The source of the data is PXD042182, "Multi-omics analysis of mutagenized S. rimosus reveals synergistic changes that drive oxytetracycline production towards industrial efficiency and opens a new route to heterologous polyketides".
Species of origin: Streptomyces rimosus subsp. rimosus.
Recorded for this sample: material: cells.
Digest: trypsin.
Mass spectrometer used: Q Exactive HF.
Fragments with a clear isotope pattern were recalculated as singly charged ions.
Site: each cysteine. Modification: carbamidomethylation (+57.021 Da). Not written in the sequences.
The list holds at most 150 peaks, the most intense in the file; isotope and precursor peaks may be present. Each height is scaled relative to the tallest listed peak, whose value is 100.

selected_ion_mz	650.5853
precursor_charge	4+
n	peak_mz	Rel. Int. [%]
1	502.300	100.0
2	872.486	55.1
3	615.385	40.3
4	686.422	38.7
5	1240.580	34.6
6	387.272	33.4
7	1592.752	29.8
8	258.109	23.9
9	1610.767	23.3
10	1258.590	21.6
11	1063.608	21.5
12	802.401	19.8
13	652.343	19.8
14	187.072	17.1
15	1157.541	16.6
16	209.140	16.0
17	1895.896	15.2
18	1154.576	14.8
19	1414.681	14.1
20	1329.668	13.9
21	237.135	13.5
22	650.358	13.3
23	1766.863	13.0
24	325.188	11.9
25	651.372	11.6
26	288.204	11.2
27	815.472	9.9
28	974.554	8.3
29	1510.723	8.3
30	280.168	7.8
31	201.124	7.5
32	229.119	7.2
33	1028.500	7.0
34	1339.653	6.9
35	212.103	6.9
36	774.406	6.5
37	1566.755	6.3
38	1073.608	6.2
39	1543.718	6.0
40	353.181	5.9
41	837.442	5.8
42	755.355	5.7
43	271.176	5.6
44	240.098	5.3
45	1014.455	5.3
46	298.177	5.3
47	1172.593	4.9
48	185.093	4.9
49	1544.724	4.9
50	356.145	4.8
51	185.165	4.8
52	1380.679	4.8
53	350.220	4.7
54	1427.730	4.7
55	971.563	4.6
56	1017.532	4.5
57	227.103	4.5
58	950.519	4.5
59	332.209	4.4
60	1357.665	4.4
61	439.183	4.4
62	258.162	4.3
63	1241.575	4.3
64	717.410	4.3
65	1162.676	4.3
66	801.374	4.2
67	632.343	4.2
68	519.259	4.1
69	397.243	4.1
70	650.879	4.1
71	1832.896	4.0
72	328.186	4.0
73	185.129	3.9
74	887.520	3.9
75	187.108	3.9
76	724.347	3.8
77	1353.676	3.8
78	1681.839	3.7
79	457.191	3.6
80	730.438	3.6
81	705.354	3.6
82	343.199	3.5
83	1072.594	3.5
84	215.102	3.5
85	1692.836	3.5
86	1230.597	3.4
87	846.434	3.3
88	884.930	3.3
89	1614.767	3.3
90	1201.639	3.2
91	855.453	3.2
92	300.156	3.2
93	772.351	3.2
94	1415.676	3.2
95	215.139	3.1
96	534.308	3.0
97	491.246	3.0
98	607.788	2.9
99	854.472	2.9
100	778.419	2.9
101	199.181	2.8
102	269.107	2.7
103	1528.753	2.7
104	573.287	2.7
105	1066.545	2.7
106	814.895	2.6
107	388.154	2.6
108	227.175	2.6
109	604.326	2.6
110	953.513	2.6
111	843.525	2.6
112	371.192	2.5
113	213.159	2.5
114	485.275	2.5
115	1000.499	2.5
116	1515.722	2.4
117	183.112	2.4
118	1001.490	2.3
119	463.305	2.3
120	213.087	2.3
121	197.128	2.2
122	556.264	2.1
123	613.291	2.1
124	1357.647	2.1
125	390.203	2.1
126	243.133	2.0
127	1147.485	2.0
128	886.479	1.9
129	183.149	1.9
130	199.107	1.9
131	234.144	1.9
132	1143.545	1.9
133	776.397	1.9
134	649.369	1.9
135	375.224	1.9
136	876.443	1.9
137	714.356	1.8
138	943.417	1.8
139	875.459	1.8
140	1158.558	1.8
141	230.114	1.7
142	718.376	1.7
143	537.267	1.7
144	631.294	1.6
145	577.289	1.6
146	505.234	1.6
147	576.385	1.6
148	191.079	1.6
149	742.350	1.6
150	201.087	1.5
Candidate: EGALPSLVHMHPEETVGEAIDVLR
Estimated probability: 99%
Mods: none | Chemical formula: C113H183N31O37S | Error: +0.3 ppm | Bond coverage: 16 of 23 | From protein: Cystathionine beta-synthase (cbs, A0ABY3Z5W8) | Taxon: Streptomyces rimosus
Ions assigned: 183.112 = internal SL-H2O, 185.093 = internal PS, 185.129 = internal AL, 185.165 = internal LV-CO, 187.072 = b2, 187.108 = internal DV-CO, 199.107 = internal PE-CO, 201.087 = internal EA, 201.124 = internal SL, 209.140 = internal VH-CO, 213.159 = internal LV, 215.102 = internal DV, 227.103 = internal PE, 229.119 = internal ID, 230.114 = a3, 237.135 = internal VH, 240.098 = b3-H2O, 258.109 = b3, 269.107 = internal HM, 271.176 = y2-NH3, 280.168 = internal LPS-H2O, 288.204 = y2, 298.177 = internal LPS, 300.156 = internal AID, 328.186 = internal IDV, 343.199 = a4, 350.220 = internal LVH, 353.181 = b4-H2O, 356.145 = internal PEE, 371.192 = b4, 387.272 = y3, 397.243 = internal PSLV, 457.191 = internal PEET, 485.275 = y4-NH3, 502.300 = y4, 505.234 = internal VHMH, 534.308 = internal PSLVH, 537.267 = b6-H2O, 556.264 = internal PEETV, 615.385 = y5, 686.422 = y6, 755.355 = b14-H2O++, 814.895 = b15++, 815.472 = y7, 854.472 = y8-H2O, 855.453 = y8-NH3, 872.486 = y8, 886.479 = b9-H2O, 971.563 = y9, 1017.532 = b10-H2O, 1066.545 = y19++, 1072.594 = y10, 1154.576 = b11-H2O, 1172.593 = b11, 1201.639 = y11, 1380.679 = b13-H2O, 1427.730 = y13, 1610.767 = b15-H2O, 1766.863 = b17-H2O, 1832.896 = y16, 1895.896 = b18-H2O